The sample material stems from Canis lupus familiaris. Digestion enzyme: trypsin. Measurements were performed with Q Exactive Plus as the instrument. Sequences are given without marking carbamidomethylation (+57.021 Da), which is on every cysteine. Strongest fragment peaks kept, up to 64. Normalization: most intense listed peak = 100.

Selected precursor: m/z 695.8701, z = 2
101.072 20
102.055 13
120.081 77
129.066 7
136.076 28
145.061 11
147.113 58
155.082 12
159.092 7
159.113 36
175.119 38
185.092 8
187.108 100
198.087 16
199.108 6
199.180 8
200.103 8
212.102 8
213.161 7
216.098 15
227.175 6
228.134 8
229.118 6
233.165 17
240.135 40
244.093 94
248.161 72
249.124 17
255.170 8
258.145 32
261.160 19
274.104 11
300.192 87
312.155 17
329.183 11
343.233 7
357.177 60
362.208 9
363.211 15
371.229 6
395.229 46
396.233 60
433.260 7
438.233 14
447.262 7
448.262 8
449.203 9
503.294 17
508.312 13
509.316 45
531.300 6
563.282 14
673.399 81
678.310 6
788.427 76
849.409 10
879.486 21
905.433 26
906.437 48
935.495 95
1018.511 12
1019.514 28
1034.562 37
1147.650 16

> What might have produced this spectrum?
QDIVFDGISQIR (confidence 99%)

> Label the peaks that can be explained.
175.12 (y1), 503.29 (y4), 673.40 (y6), 788.43 (y7), 935.50 (y8), 1034.56 (y9), 1147.65 (y10), 244.09 (b2), 357.18 (b3), 438.23 (b4-H2O), 101.07 (a1), 216.10 (a2), 329.18 (a3), 240.14 (internal GIS-H2O), 258.15 (internal GIS), 120.08 (Imm-F)

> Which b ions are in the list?
b2 and b3.

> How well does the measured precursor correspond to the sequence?
Error in ppm: +0.3 (calculated m/z 695.8699).